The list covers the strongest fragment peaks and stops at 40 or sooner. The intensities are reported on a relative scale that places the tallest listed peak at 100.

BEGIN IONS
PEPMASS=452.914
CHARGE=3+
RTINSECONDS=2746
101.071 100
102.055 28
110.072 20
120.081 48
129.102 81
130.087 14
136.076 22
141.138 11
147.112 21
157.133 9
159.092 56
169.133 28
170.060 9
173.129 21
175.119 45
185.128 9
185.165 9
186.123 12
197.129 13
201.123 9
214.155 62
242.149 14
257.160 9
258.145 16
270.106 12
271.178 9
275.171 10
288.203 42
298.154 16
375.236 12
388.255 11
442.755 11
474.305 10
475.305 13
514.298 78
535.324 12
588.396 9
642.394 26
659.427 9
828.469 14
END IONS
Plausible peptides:
1. (cam)-ALASEWKPEIR (confidence 70%)
Peak labels: 175.119 is y1, 288.203 is y2, 514.298 is y4, 642.394 is y5, 828.469 is y6, 242.149 is b2, 271.178 is y2-NH3, 101.071 is a1, 214.155 is a2, 157.133 is int(LA-CO), 185.128 is int(LA), 102.055 is Imm-E, 159.092 is Imm-W

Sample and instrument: Sample species: Mus musculus. Sample conditions: strain: C57BL/6J; material: hippocampus; time: 7 days after status epilepticus induction. Proteins were digested with trypsin. Measurements were performed with Q Exactive as the instrument.